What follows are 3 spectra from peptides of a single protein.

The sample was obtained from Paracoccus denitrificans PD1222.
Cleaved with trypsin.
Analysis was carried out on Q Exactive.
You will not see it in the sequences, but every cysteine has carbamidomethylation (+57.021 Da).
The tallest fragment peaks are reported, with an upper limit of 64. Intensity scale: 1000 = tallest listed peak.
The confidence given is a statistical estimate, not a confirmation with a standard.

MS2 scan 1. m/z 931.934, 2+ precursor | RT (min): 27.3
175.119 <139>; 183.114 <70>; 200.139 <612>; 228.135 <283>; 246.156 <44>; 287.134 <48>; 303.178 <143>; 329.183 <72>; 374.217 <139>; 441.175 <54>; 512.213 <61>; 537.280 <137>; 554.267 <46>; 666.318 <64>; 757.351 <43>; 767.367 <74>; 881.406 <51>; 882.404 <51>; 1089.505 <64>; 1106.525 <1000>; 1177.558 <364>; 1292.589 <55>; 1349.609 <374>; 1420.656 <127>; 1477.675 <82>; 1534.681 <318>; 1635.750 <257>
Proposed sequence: NITGGAGDAPQNTEYAGAR (0.99)
Peak labels: y1 175.119; y2 246.156; y3 303.178; y4 374.217; y5 537.280; y6 666.318; y7 767.367; y8 881.406; y10 1106.525; y11 1177.558; y12 1292.589; y13 1349.609; y14 1420.656; y15 1477.675; y16 1534.681; y17 1635.750; b2 228.135; b3 329.183; b9 757.351; y10-NH3 1089.505; b7-NH3 554.267; a2 200.139; int TGGA 287.134; y8 13C 882.404

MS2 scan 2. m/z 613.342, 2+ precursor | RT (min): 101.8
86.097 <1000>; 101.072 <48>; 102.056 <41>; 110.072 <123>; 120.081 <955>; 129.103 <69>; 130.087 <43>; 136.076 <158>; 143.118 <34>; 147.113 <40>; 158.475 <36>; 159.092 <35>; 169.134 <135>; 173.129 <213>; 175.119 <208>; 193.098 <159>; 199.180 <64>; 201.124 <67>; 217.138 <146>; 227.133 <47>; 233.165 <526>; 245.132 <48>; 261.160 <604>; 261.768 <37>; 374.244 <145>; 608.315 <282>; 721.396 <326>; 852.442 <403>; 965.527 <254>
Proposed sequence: FLIMLGNYVR (0.99)
Peak labels: y1 175.119; y5 608.315; y6 721.396; y7 852.442; y8 965.527; b2 261.160; b3 374.244; a2 233.165; int IM-CO 217.138; int IM 245.132; Imm-L/I 86.097; Imm-F 120.081; Imm-Y 136.076

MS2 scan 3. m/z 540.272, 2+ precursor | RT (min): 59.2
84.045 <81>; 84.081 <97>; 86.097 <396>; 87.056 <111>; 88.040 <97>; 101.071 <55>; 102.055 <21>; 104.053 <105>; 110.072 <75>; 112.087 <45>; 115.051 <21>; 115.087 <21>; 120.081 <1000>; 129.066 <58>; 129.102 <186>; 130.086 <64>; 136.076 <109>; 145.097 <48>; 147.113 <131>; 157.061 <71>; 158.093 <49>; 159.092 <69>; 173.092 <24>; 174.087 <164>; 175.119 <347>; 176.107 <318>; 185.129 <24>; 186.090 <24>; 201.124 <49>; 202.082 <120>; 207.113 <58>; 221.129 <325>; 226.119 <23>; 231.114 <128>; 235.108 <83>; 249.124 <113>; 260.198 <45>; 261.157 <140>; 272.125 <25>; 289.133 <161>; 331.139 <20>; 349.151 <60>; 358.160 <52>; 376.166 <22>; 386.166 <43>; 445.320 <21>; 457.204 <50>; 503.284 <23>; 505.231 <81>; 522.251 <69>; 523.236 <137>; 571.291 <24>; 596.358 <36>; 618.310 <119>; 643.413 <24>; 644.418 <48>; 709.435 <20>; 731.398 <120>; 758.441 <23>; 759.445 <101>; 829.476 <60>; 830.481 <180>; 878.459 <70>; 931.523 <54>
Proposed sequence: NSFLDEINK (0.99)
Peak labels: y1 147.113; y2 261.157; y4 503.284; y5 618.310; y6 731.398; y7 878.459; b2 202.082; b3 349.151; y1-H2O 129.102; y1-NH3 130.086; b3-H2O 331.139; a1 87.056; a2 174.087; int LDE 358.160; int FLDE 505.231; Imm-E-H2O 84.045; Imm-K-NH3 84.081; Imm-L/I 86.097; Imm-D 88.040; Imm-E 102.055; Imm-F 120.081

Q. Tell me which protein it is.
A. Binding-protein-dependent transport systems inner membrane component (Pden_1806, A1B309).

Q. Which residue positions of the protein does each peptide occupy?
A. NITGGAGDAPQNTEYAGAR (51-69), FLIMLGNYVR (116-125), NSFLDEINK (262-270).

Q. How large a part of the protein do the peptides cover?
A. 38/379 residues (10%).